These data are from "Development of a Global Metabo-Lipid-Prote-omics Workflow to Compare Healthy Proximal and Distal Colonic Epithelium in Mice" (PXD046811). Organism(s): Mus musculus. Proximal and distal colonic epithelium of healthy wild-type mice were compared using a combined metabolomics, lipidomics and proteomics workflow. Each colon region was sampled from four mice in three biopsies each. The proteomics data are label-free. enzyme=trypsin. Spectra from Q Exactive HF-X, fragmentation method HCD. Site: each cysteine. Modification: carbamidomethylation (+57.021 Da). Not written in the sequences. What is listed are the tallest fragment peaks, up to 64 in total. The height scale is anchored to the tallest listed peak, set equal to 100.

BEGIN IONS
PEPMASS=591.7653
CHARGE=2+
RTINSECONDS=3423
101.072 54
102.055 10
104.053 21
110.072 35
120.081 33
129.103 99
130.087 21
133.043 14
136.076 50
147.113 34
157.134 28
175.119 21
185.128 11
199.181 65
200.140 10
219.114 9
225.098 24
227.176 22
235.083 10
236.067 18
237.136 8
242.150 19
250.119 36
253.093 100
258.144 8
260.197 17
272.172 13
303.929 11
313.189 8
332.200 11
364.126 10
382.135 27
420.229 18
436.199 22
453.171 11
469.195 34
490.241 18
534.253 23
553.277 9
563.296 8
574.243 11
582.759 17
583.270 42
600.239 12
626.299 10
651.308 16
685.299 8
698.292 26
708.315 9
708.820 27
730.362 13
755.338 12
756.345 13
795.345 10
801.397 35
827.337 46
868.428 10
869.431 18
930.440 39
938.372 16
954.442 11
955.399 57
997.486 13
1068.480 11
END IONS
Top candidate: DHEAFYCLK
Certainty: confident, 99%
Other contenders: none
Modifications: only the fixed ones | Formula: C53H75N13O16S | Explained intensity: 44%
Peak identities:
| m/z | ion |
|---|---|
| 102.06 | immonium E |
| 110.07 | immonium H |
| 120.08 | immonium F |
| 129.10 | y1-H2O |
| 130.09 | y1-NH3 |
| 133.04 | immonium C(cam) |
| 136.08 | immonium Y |
| 147.11 | y1 |
| 225.10 | a2 |
| 235.08 | b2-H2O |
| 253.09 | b2 |
| 260.20 | y2 |
| 364.13 | b3-H2O |
| 382.14 | b3 |
| 420.23 | y3 |
| 453.17 | b4 |
| 534.25 | y8++ |
| 582.76 | parent-H2O++ |
| 600.24 | b5 |
| 730.36 | y5 |
| 801.40 | y6 |
| 930.44 | y7 |